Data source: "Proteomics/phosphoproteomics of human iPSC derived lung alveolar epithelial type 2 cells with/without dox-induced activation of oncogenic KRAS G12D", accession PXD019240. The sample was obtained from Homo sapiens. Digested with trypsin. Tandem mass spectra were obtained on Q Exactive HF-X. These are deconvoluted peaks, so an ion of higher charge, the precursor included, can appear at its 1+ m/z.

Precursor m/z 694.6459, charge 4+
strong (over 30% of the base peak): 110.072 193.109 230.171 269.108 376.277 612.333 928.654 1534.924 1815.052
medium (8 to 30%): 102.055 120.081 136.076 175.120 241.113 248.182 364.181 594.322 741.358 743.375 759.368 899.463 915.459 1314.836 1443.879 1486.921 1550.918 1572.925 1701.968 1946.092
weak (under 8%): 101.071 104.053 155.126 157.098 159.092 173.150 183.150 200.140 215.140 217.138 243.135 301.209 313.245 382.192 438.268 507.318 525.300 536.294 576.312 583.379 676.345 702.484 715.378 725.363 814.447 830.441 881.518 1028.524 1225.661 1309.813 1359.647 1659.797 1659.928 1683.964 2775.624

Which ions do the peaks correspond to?
immonium Q (101.071), immonium M (104.053), immonium H (110.072), immonium F (120.081), intact tag (230.171), b1 (301.209), y1 (376.277), b2 (438.268), y2 (507.318), b3 (525.300), PQK[+229.1629] internal (583.379), b4-H2O (594.322), b4 (612.333), b5-H2O (741.358), b5 (759.368), y6 (881.518), b7 (915.459), y8 (1309.813), y10 (1534.924)

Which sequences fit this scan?
[+229.1629]-AHSSM[+15.9949]VGVNLPQK[+229.1629]AGGFLMK[+229.1629] (95%)

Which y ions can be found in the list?
y1, y2, y6, y8 and y10.

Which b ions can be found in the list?
b1, b2, b3, b4, b5 and b7.

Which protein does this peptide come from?
Phosphoglycerate kinase 1 (PGK1, P00558), residues 172 to 191.

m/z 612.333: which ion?
m/z 612.333: b4, the first 4 residues (AHSS), charge 1+.